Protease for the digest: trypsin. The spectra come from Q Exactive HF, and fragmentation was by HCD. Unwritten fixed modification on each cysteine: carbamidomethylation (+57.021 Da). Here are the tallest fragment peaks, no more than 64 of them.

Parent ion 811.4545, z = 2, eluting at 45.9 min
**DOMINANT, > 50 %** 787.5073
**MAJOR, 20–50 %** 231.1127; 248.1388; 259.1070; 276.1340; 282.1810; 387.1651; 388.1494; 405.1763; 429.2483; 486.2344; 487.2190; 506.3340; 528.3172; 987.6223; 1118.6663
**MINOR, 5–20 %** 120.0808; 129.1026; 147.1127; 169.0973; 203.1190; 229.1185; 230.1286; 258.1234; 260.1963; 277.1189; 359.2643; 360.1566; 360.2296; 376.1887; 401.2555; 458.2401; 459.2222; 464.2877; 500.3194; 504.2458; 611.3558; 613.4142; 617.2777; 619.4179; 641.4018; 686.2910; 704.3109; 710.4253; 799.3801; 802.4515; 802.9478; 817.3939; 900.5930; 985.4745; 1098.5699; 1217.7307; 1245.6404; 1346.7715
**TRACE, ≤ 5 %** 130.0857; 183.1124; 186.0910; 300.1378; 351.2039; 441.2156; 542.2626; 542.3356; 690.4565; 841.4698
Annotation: 120.08 -> imm(F); 129.10 -> y1-H2O; 130.09 -> y1-NH3; 147.11 -> y1; 169.10 -> internal PA; 229.12 -> internal EV; 248.14 -> a2; 258.12 -> b2-H2O; 259.11 -> b2-NH3; 260.20 -> y2; 276.13 -> b2; 277.12 -> internal FE; 282.18 -> internal IPA; 359.26 -> y3; 360.16 -> internal EVM; 360.23 -> internal LFV; 376.19 -> internal FEV; 387.17 -> b3-H2O; 388.15 -> b3-NH3; 405.18 -> b3; 429.25 -> internal PALF; 486.23 -> b4-H2O; 487.22 -> b4-NH3; 504.25 -> b4; 506.33 -> y4; 528.32 -> internal PALFV; 617.28 -> b5-H2O; 619.42 -> y5; 641.40 -> internal PALFVL; 690.46 -> y6; 704.31 -> b6-H2O; 787.51 -> y7; 802.45 -> precursor-H2O++; 802.95 -> precursor-NH3++; 817.39 -> b7-H2O; 900.59 -> y8; 985.47 -> b9-H2O; 987.62 -> y9; 1098.57 -> b10-H2O; 1118.67 -> y10; 1217.73 -> y11; 1245.64 -> b11-H2O; 1346.77 -> y12
Rank 1: QFEVMSIPALFVLK
Estimated confidence: confident
Also possible: n/a
Mods: none
Monoisotopic mass: 1620.8949 Da
Matched intensity: 80%
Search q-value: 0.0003
Precursor neutral mass: 1620.894 Da
Order not fixed by the main ion series: Q1-F2